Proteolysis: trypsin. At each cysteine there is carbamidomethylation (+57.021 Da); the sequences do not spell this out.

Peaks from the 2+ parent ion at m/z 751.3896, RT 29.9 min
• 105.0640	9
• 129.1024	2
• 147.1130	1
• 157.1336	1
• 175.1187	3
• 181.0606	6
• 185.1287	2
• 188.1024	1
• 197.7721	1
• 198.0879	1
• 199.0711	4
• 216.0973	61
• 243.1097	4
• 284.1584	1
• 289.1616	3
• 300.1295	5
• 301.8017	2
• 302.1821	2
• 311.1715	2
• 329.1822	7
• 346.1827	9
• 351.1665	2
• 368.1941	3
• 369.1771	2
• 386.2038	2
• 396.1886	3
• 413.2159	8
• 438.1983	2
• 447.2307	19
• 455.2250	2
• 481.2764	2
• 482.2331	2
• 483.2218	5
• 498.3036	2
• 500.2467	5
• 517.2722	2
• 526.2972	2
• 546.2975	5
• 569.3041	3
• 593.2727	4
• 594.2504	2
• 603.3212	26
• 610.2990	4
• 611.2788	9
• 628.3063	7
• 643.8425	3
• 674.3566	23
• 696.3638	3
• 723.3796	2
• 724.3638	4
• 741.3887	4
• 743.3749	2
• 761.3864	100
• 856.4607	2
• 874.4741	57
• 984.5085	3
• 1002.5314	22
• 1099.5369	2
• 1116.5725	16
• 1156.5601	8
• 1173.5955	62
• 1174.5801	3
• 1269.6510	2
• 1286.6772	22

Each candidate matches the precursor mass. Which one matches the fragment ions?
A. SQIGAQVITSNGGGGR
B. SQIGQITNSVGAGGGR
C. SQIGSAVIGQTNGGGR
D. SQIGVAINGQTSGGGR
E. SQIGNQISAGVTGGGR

Answer E: SQIGNQISAGVTGGGR.

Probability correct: 99%
Fragment annotation: 761.39 [y(9)], 1173.60 [y(13)], 216.10 [b(2)], 874.47 [y(10)], 603.32 [y(7)], 674.36 [y(8)], 1286.68 [y(14)], 1002.53 [y(11)], 447.23 [y(5)], 1116.57 [y(12)], 346.18 [y(4)], 611.28 [b(6)-NH3], 413.22 [QIGN internal], 1156.56 [y(13)-NH3], 329.18 [b(3)], 628.31 [b(6)], 500.25 [b(5)], 300.13 [GNQ internal], 483.22 [b(5)-NH3], 546.30 [y(6)], 199.07 [b(2)-NH3], 610.30 [b(6)-H2O], 724.36 [b(7)-NH3], 741.39 [b(7)], 243.11 [NQ internal], 368.19 [b(4)-H2O], 643.84 [y(14)++], 175.12 [y(1)], 289.16 [y(3)], 369.18 [b(4)-NH3], 1269.65 [y(14)-NH3], 856.46 [y(10)-H2O], 311.17 [b(3)-H2O], 386.20 [b(4)], 723.38 [b(7)-H2O], 743.37 [y(9)-H2O], 482.23 [b(5)-H2O], 188.10 [a(2)], 198.09 [b(2)-H2O]